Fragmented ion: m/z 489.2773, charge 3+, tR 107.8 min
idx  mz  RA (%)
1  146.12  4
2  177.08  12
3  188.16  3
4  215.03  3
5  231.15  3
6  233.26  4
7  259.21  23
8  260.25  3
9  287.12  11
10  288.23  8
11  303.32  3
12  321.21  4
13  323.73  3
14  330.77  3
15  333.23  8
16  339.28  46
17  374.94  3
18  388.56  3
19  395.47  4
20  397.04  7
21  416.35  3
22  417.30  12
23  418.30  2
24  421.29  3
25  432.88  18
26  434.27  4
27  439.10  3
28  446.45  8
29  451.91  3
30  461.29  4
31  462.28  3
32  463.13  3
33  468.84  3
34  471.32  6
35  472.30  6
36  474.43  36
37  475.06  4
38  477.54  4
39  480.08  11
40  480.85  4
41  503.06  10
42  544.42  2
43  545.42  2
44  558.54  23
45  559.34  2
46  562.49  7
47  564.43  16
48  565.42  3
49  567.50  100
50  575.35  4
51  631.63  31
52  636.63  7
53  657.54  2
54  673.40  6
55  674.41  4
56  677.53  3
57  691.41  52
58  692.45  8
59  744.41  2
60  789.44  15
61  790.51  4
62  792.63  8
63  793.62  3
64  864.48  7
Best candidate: [Carbamidomethyl]-FKELVDLFNKR 75%; or FK[Carbamidomethyl]ELVDLFNKR 5%; or none of these 20%
Measured neutral mass: 1464.810 Da
Fragment assignments (first sequence): 303.32 (y2), 417.30 (y3), 564.43 (y4), 677.53 (y5), 339.28 (y5^2), 446.45 (y7^2), 503.06 (y8^2), 567.50 (y9^2), 631.63 (y10^2), 333.23 (b2), 575.35 (b4), 789.44 (b6), 451.91 (b7^2), 558.54 (y9-H2O^2), 177.08 (a1), 434.27 (a3), 259.21 (y6-H2O^3 or y6-NH3^3), 418.30 (y3 isotope), 565.42 (y4 isotope), 790.51 (b6 isotope)

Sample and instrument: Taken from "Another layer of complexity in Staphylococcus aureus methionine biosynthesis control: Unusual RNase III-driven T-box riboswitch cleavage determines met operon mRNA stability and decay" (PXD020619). The sample material stems from Staphylococcus aureus subsp. aureus str. Newman. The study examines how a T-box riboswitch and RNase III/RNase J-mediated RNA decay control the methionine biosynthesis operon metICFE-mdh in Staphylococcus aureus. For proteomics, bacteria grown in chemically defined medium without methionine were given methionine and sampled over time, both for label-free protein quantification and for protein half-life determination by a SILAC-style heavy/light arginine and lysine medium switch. Recorded for this sample: strain: Newman; material: cells; medium: chemically defined medium without methionine; treatment: methionine addition after methionine deprivation; dose: 10 mM methionine; time: 240 min after methionine addition; method: Orbitrap Elite, label-free. The digesting enzyme was trypsin. Fragment ions were generated by CID. Expect fragment mass errors of up to 0.5 m/z.